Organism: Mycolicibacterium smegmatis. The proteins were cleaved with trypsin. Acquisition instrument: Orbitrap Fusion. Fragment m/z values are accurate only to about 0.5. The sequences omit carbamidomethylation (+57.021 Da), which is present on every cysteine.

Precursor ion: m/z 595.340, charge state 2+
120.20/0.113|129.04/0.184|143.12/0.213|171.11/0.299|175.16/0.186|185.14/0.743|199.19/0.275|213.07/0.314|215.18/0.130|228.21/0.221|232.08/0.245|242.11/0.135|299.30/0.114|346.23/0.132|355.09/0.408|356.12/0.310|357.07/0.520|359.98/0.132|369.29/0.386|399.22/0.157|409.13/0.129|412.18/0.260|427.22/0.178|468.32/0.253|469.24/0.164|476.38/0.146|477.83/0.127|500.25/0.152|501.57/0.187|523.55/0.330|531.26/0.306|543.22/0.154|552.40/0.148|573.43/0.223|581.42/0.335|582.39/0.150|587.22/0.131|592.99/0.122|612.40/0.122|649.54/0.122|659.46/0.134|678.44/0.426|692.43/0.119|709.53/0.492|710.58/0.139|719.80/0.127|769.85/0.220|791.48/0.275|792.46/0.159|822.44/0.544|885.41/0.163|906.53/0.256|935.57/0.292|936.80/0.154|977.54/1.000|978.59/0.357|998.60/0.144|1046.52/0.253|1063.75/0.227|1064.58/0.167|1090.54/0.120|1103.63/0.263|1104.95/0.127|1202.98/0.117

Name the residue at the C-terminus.
Arginine, R.

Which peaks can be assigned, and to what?
y1 +R (175.16); y2 +G (232.08); y4 +WL (531.26); y5 +F (678.44); y6 +L (791.48); y7 +D (906.53); y8 +A (977.54); y9 +L (1090.54); b2 +VL (213.07); b4 +AD (399.22); b6 +LF (659.46); y2-NH3 (215.18); a2 (185.14); immonium F (120.20); y6+i (792.46); y8+i (978.59)

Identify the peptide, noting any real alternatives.
VLADLFWLGR [99%]